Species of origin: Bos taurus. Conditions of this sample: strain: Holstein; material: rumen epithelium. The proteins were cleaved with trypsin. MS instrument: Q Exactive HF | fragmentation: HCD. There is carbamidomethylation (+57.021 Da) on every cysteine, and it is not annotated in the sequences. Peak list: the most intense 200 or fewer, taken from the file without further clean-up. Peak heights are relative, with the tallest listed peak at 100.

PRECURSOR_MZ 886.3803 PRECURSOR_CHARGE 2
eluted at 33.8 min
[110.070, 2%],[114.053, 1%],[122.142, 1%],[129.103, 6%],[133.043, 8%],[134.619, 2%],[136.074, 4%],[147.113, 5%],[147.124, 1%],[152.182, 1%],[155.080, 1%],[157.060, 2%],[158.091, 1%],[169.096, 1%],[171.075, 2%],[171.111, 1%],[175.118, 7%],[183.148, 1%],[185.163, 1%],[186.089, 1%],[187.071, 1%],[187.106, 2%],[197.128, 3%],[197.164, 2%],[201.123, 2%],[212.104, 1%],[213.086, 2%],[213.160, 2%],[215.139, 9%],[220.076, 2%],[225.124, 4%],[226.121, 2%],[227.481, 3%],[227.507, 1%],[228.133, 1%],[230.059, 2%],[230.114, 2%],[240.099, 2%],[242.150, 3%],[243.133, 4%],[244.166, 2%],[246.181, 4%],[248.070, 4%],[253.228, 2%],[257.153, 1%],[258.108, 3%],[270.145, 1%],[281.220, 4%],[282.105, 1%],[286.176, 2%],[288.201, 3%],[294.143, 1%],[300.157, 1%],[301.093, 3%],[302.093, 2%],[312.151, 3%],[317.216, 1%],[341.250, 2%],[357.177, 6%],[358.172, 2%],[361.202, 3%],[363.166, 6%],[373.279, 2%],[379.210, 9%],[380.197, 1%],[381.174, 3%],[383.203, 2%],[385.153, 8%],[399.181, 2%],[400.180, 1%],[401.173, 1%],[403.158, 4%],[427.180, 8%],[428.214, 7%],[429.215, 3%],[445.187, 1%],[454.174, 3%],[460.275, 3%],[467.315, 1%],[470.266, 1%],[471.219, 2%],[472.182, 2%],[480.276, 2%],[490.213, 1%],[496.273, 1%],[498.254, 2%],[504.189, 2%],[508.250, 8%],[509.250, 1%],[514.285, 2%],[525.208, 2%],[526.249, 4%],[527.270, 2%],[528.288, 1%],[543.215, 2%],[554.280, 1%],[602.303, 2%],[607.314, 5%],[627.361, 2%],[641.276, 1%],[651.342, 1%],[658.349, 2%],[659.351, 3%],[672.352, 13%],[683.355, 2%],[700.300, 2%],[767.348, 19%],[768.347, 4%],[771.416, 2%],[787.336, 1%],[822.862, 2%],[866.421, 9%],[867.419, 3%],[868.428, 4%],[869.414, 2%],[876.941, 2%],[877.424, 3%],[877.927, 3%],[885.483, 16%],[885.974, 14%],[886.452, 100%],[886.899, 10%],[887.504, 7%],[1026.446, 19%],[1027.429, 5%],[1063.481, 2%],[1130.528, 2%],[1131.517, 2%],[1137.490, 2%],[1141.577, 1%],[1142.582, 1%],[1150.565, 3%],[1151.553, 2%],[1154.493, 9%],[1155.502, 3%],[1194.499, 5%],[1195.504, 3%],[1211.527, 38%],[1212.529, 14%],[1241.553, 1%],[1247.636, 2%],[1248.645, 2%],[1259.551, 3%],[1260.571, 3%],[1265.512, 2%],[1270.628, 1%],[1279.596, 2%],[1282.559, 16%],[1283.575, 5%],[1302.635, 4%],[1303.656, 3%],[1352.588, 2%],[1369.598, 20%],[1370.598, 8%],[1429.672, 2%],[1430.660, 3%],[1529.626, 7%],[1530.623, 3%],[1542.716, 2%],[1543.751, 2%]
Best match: ELCSAGQCVCVEGFR
How sure: 99%
Formula: C71H114N22O25S3
Intensity explained: 38%
Cleavages seen: 12 of 14
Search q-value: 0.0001
Ions assigned: 175.12 y1, 379.21 y3, 508.25 y4, 607.31 y5, 767.35 y6, 866.42 y7, 1026.45 y8, 1154.49 y9, 1211.53 y10, 1282.56 y11, 1369.60 y12, 1529.63 y13, 243.13 b2, 403.16 b3, 158.09 y1-NH3, 1137.49 y9-NH3, 1194.50 y10-NH3, 225.12 b2-H2O, 385.15 b3-H2O, 472.18 b4-H2O, 543.22 b5-H2O, 215.14 a2, 186.09 int(GQ), 187.07 int(EG), 220.08 int(CS-CO), 230.06 int(CS-H2O), 248.07 int(CS), 445.19 int(GQCV), 133.04 C(cam) immonium, 509.25 y4 M+1, 768.35 y6 M+1, 867.42 y7 M+1, 1155.50 y9 M+1, 1195.50 y10-NH3 M+1, 1212.53 y10 M+1, 1370.60 y12 M+1, 1530.62 y13 M+1